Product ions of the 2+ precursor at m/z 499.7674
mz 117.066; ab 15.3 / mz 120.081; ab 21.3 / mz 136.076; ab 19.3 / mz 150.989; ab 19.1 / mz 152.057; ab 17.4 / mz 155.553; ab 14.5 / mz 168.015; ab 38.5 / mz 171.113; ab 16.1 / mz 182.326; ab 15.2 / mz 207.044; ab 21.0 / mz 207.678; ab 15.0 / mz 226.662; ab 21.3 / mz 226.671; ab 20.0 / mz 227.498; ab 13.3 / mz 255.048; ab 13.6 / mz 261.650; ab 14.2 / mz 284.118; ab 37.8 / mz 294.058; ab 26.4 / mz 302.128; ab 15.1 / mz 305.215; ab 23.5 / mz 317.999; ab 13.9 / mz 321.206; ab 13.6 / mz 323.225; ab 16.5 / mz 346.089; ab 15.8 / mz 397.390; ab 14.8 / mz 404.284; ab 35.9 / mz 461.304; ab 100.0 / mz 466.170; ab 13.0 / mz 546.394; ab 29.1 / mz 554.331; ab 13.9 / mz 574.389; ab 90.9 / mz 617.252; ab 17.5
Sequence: [+304.2071]-VGLIGSC[+45.9877]
Assignment confidence: 95%
Mods: a TMTpro tag on the N-terminus and methylthio (MMTS) blocking on C7
Calculated monoisotopic mass: 997.5261 Da
Explained intensity: 48%
Termini: one end was not made by the enzyme
Peak annotations:
| m/z | ion |
|---|---|
| 168.015 | y1 |
| 171.113 | internal GL |
| 255.048 | y2 |
| 294.058 | y3-H2O |
| 305.215 | cleaved tag |
| 404.284 | b1 |
| 461.304 | b2 |
| 546.394 | a3 |
| 574.389 | b3 |

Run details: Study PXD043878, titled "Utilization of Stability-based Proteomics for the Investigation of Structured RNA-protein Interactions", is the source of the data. The sample was taken from Homo sapiens. The sample: strain: LNCaP; material: nuclear lysate. The protein sample was treated with trypsin for digestion. Fragmentation was carried out by HCD, with Orbitrap Exploris 480 as the instrument.